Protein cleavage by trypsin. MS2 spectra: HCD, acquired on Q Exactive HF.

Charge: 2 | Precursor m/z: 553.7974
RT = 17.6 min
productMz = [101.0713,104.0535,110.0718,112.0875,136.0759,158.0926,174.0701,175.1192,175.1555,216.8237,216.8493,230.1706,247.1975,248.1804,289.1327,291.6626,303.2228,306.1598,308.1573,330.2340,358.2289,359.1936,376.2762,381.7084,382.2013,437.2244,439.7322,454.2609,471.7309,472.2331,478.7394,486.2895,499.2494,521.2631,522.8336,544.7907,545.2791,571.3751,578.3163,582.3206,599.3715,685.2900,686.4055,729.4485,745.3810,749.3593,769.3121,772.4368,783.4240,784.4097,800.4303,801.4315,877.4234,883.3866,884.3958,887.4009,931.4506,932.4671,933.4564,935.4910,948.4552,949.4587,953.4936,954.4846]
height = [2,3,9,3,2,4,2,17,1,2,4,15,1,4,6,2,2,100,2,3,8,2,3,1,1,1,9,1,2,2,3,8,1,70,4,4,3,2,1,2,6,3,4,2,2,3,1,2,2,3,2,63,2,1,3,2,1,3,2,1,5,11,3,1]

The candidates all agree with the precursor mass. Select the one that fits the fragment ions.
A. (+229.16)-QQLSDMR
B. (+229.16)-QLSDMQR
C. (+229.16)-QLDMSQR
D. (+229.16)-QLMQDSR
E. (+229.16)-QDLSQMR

The peptide is (+229.16)-QQLSDMR (A).

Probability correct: 0.99
Peak identities:
175.1192,y1
306.1598,y2
749.3593,y6
358.2289,b1
486.2895,b2
599.3715,b3
686.4055,b4
801.4315,b5
932.4671,b6
158.0926,y1-NH3
289.1327,y2-NH3
783.4240,b5-H2O
784.4097,b5-NH3
330.2340,a1
571.3751,a3
544.7907,precursor-H2O++
545.2791,precursor-NH3++
101.0713,Imm-Q
104.0535,Imm-M
112.0875,Imm-R-NH3
230.1706,tag ion